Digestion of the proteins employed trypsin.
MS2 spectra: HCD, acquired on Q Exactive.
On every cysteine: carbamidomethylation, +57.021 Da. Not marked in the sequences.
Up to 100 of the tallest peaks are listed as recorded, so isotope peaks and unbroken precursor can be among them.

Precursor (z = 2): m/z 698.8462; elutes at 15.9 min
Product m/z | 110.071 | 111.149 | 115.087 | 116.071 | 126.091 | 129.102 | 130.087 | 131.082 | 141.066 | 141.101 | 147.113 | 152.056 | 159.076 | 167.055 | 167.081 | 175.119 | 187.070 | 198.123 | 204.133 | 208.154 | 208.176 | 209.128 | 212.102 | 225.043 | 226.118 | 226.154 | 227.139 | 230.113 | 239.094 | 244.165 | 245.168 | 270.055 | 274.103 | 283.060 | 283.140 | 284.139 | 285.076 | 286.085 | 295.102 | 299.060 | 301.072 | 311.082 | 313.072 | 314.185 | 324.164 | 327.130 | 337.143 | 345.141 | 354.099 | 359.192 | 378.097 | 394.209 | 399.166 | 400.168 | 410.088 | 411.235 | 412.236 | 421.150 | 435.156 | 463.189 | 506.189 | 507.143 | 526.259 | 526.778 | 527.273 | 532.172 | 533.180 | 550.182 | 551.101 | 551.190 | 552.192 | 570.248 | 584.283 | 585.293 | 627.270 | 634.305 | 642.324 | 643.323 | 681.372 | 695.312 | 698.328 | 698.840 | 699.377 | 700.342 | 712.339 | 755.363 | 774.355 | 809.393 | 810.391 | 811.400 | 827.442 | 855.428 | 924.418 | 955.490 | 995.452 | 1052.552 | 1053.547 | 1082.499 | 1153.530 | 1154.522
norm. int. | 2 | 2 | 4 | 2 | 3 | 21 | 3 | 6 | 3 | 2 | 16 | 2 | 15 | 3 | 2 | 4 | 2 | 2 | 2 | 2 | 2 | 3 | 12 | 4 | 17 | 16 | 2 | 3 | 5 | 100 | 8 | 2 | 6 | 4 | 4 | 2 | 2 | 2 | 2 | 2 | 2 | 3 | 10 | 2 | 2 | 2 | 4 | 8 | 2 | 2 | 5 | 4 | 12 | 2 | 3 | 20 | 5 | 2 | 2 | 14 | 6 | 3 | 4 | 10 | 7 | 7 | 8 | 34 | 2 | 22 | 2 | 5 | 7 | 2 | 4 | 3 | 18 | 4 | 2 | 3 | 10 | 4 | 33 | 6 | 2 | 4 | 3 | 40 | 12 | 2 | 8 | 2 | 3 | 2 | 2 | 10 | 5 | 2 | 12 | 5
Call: ASADPQGKPWDPK, probability 99%
Theoretical neutral mass: 1395.6783 Da; Mass error: -0.3 ppm; Intensity explained: 52%; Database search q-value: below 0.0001; Order not fixed by the main ion series: A1-S2, P9-W10
Annotated peaks: 147.113 y1 +K, 244.165 y2 +P, 359.192 y3 +D, 642.324 y5 +PW, 827.442 y7 +GK, 955.490 y8 +Q, 1052.552 y9 +P, 526.778 y9^2, 159.076 b2 +AS, 230.113 b3 +A, 345.141 b4 +D, 570.248 b6 +PQ, 627.270 b7 +G, 755.363 b8 +K, 1153.530 b11 +PWD, 129.102 y1-H2O, 130.087 y1-NH3, 226.154 y2-H2O, 227.139 y2-NH3, 141.066 b2-H2O, 212.102 b3-H2O, 327.130 b4-H2O, 131.082 a2, 187.070 int AD, 198.123 int PQ-CO, 226.118 int PQ, 274.103 int SAD, 283.140 int PQG, 284.139 int PW, 399.166 int PWD, 411.235 int PQGK, 412.236 int KPW, 245.168 y2 isotope, 400.168 int PWD isotope, 643.323 y5 isotope, 1053.547 y9 isotope